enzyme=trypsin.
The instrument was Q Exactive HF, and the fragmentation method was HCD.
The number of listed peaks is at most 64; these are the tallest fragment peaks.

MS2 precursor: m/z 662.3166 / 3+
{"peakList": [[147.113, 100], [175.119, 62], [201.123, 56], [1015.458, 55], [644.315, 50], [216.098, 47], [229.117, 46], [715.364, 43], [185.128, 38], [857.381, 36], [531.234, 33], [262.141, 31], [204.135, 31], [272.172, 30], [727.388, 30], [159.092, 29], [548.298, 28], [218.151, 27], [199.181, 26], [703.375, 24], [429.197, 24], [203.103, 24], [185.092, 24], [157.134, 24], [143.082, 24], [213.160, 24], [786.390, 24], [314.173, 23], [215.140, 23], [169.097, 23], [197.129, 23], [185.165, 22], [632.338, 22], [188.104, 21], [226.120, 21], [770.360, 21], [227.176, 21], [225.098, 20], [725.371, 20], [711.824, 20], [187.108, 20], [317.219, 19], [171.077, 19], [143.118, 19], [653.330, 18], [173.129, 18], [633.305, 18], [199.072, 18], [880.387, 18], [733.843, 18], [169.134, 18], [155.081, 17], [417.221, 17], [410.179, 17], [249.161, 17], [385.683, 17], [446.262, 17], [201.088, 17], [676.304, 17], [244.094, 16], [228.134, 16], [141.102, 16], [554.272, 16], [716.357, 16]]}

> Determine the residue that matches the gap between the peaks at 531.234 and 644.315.
The observed gap, 113.081, agrees with the residue mass of leucine or isoleucine (L/I), 113.084.

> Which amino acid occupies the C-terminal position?
K, lysine.

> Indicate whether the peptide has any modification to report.
Yes. The peptide carries the following: carbamidomethylation on C3.

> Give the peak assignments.
147.113 is y(1)+, 262.141 is y(2)+, 633.305 is y(5)+, 770.360 is y(6)+, 385.683 is y(6)++, 857.381 is y(7)+, 429.197 is y(7)++, 531.234 is b(4)+, 644.315 is b(5)+, 715.364 is b(6)+, 786.390 is b(7)+, 1015.458 is b(9)+, 733.843 is b(13)++, 216.098 is y(3)-NH3++, 410.179 is internal-SHNA, 159.092 is Imm-W

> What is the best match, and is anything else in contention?
DRC[+57.0215]VLAANDLSHNAWDK (confidence 0.99)